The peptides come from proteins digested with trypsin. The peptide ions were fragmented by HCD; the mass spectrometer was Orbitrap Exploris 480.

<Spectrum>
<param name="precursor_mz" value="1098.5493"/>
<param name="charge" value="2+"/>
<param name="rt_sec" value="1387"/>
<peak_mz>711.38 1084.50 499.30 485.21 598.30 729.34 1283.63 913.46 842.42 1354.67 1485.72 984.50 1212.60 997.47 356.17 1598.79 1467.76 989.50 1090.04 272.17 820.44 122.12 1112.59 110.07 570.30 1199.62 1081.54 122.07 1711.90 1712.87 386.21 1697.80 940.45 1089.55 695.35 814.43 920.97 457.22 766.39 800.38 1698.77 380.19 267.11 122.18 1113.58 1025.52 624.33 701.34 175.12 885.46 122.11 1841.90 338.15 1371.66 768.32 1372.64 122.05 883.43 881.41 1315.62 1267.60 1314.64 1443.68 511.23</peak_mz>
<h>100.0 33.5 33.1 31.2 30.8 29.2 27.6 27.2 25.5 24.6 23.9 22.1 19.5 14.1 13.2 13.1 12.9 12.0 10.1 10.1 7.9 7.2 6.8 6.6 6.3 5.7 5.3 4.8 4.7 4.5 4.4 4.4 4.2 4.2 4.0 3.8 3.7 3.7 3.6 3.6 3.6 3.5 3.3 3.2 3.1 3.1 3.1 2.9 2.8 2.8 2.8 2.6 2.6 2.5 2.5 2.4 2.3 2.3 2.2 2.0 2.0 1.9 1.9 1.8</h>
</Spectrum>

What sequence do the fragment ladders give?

From precursor m/z 1098.5493 and charge 2+, the neutral mass comes to 2195.084 Da.

Here is the y series, read from the C-terminus and starting from water plus a proton (19.018):
y1 175.12: +156.10 = R
y2 272.17: +97.05 = P
y3 386.21: +114.04 = N
y4 499.30: +113.09 = L/I
y6 711.38: +212.08 = a gap that fits D + P (order open)
y8 883.43: +172.05 = a gap that fits D + G (order open)
y9 940.45: +57.02 = G
y10 997.47: +57.02 = G
y11 1084.50: +87.03 = S
y12 1212.60: +128.10 = K
y13 1283.63: +71.03 = A
y14 1354.67: +71.04 = A
y15 1467.76: +113.09 = L/I
y16 1598.79: +131.03 = M
From the last y ion to the whole peptide (MH+): 597.30 = an unread stretch

b ions: N-terminus first, starting mass one proton (1.007):
b 356.17: +355.16 = an unread stretch
b 485.21: +129.04 = E
b 598.30: +113.09 = L/I
b 729.34: +131.04 = M
b 842.42: +113.08 = L/I
b 913.46: +71.04 = A
b 984.50: +71.04 = A
b 1112.59: +128.09 = K
b 1199.62: +87.03 = S
b 1485.72: +286.10 = an unread stretch
b 1697.80: +212.08 = a gap that fits D + P (order open)

The steps fix (355.16 Da)ELMLAAKSGG(172.05 Da)(212.08 Da)LNPR, where a mass stands for residues that they leave open. Read L as L or I.

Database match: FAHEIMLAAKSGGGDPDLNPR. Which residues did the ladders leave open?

FAH accounts for the 355.16 gap (calc. 355.164).
GD accounts for the 172.05 gap (calc. 172.048).
PD accounts for the 212.08 gap (calc. 212.080).
Calculated mass 2195.079 Da; observed 2195.084 Da.

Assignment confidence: 99%
Marked peaks: 175.12 y1, 272.17 y2, 386.21 y3, 499.30 y4, 711.38 y6, 883.43 y8, 940.45 y9, 997.47 y10, 1084.50 y11, 1212.60 y12, 1283.63 y13, 1354.67 y14, 1467.76 y15, 1598.79 y16, 989.50 y19++, 356.17 b3, 485.21 b4, 598.30 b5, 729.34 b6, 842.42 b7, 913.46 b8, 984.50 b9, 1112.59 b10, 1199.62 b11, 1485.72 b15, 1697.80 b17, 457.22 a4, 570.30 a5, 701.34 a6, 814.43 a7, 1089.55 precursor-H2O++, 1090.04 precursor-NH3++, 267.11 int(HE), 380.19 int(HEI), 511.23 int(HEIM), 110.07 H immonium